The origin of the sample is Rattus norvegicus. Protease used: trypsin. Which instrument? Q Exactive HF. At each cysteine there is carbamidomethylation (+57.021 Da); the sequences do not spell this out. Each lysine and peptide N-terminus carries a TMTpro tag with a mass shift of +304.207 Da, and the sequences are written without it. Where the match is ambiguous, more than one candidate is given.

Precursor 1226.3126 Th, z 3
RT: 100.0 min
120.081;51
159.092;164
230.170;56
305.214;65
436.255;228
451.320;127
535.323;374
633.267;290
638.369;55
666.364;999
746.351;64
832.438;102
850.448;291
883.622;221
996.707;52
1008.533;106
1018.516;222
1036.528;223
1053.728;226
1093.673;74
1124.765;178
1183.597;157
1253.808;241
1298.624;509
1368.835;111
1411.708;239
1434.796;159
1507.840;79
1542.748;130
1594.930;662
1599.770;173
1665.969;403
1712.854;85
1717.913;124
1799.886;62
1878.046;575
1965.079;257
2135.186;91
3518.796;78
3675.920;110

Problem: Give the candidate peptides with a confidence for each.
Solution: MVMPSWFDLMGLSPDAPEDEAGIKK
ID confidence: confident

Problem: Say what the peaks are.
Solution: 120.081 [F immonium] | 159.092 [W immonium] | 305.214 [intact tag] | 436.255 [b1] | 451.320 [y1] | 535.323 [b2] | 633.267 [internal PSWFD] | 638.369 [a3] | 666.364 [b3] | 746.351 [internal PSWFDL] | 832.438 [b5-H2O] | 850.448 [b5] | 883.622 [y2] | 996.707 [y3] | 1008.533 [a6] | 1018.516 [b6-H2O] | 1036.528 [b6] | 1053.728 [y4] | 1124.765 [y5] | 1183.597 [b7] | 1253.808 [y6] | 1298.624 [b8] | 1368.835 [y7] | 1411.708 [b9] | 1542.748 [b10] | 1594.930 [y9] | 1599.770 [b11] | 1665.969 [y10] | 1712.854 [b12] | 1799.886 [b13] | 1878.046 [y12] | 1965.079 [y13] | 2135.186 [y15]

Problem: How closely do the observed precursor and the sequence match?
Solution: From the calculated m/z, 1226.3130, an error of -0.3 ppm follows.